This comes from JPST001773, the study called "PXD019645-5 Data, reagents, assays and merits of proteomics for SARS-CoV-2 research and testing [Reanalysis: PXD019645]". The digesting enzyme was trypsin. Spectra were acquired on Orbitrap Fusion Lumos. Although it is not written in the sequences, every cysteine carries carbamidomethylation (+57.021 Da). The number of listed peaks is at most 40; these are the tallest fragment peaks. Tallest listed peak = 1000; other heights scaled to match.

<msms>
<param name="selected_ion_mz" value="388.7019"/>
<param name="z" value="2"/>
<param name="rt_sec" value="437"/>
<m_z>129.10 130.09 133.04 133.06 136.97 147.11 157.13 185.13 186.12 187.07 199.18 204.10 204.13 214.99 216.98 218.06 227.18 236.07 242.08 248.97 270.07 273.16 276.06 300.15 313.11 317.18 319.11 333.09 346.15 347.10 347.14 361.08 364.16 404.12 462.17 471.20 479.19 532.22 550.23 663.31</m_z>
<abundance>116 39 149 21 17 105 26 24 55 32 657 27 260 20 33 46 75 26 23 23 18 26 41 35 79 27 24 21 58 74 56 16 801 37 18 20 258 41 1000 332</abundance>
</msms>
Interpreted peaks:
129.10  y1-H2O
130.09  y1-NH3
133.04  imm(C(cam))
147.11  y1
186.12  y2-H2O
187.07  b2
204.13  y2
300.15  b3
346.15  y3-H2O
347.14  y3-NH3
364.16  y3
Best hit: ADIICGK - 0.35; else LEGLCGK - 0.35; else other - 0.30
Different peptides fit this precursor.
Precursor neutral mass: 775.389 Da